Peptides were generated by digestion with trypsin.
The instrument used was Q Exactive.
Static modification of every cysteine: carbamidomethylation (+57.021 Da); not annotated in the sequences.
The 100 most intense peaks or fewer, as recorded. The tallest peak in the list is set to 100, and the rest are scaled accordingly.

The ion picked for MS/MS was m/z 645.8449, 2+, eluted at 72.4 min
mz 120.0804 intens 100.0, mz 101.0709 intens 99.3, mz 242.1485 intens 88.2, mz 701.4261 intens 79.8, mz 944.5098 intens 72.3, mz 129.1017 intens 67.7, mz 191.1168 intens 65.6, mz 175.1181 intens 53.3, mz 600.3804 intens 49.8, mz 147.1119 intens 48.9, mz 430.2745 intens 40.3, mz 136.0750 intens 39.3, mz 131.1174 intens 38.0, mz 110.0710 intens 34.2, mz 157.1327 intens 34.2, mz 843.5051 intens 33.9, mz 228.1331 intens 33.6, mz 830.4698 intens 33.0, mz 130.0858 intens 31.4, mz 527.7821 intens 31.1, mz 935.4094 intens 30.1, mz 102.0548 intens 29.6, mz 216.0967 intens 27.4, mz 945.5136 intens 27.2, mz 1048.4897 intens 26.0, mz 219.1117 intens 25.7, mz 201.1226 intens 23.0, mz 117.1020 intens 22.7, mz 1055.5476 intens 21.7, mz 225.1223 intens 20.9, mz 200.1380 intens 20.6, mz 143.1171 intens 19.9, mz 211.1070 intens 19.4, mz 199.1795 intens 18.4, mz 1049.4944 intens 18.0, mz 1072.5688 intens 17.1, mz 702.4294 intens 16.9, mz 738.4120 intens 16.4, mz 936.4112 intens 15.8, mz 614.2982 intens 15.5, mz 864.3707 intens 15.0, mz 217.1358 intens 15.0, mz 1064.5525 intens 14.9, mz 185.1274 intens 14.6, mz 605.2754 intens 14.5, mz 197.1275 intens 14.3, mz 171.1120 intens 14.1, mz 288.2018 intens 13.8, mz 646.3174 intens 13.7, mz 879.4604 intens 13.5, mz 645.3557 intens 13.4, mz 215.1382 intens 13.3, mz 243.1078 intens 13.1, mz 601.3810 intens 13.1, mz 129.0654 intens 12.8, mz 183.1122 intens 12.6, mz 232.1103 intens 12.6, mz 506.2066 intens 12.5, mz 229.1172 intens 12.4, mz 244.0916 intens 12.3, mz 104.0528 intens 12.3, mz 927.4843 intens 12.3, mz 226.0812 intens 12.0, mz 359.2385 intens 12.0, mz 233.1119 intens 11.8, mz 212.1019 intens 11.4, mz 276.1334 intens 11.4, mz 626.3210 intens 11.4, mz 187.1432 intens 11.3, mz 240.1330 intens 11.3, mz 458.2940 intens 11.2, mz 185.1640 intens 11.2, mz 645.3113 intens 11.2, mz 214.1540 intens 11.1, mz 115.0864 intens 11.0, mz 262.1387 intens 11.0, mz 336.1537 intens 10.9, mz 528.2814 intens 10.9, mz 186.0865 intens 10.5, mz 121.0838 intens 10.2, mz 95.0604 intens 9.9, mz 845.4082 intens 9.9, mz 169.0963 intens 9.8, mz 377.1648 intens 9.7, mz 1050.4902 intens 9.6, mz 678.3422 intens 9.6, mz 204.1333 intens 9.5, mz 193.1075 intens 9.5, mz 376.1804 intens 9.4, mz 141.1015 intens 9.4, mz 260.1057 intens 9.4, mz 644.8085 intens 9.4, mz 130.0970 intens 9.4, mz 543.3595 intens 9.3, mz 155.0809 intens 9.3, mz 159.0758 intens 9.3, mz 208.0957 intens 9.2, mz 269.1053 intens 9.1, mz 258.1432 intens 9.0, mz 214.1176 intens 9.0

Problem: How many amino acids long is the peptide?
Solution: The peptide has 12 residues.

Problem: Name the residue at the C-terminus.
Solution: Arginine (R)

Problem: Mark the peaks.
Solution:
175.1181: y1 +R
288.2018: y2 +L
359.2385: y3 +A
430.2745: y4 +A
543.3595: y5 +I
600.3804: y6 +G
701.4261: y7 +T
830.4698: y8 +E
944.5098: y9 +N
1072.5688: y10 +Q
219.1117: b2 +AF
927.4843: y9-NH3
1055.5476: y10-NH3
527.7821: y10-H2O++
191.1168: a2
101.0709: imm. Q
102.0548: imm. E
120.0804: imm. F
121.0838: imm. F isotope
528.2814: y10-H2O++ isotope
601.3810: y6 isotope
702.4294: y7 isotope
945.5136: y9 isotope

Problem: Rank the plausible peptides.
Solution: AFQNETGIAALR
Confidence: near certain, 99%
Probable co-eluting peptide: LQIACVVEDDK/2 at m/z 645.32, with y1 147.1119, b2 242.1485, y2 262.1387, y3 377.1648, y4 506.2066, y5 605.2754, y7 864.3707, y8 935.4094, y9 1048.4897